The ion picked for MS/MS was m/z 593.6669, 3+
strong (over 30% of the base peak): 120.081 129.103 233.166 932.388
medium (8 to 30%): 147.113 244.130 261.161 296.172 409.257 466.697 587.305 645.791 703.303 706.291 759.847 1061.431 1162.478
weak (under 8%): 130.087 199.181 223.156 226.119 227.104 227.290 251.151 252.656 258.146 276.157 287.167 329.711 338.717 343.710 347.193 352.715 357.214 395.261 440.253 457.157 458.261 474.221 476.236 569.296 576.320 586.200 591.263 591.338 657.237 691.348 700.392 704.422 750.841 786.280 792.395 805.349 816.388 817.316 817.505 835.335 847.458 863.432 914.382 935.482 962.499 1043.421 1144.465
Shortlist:
1) RPIHSILVATN(+0.98)GMAAVK [0.90]
Mods: deamidation on N11 | Chemical formula: C78H135N23O22S | Precursor mass error: -4.7 ppm | Matched intensity: 20% | Measured neutral mass: 1777.979 Da
Marked peaks: 129.103 is y_1-H2O, 130.087 is y_1-NH3, 147.113 is y_1, 252.656 is b_4++, 287.167 is b_5-H2O++, 296.172 is b_5++, 343.710 is b_6-H2O++, 352.715 is b_6++, 409.257 is b_7++, 576.320 is y_6, 591.338 is b_5, 691.348 is y_7, 704.422 is b_6, 792.395 is y_8, 817.505 is b_7, 863.432 is y_9, 962.499 is y_10

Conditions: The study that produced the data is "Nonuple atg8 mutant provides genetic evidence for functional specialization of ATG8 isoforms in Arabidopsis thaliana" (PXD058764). Source species: Arabidopsis thaliana. Conditions of this sample: strain: Col-0; material: seedlings, 7-day-old; extract: streptavidin pull-down of biotinylated proteins, on-bead trypsin digest. Digestion of the proteins employed trypsin. Precursors were fragmented using HCD; instrument: Orbitrap Exploris 480.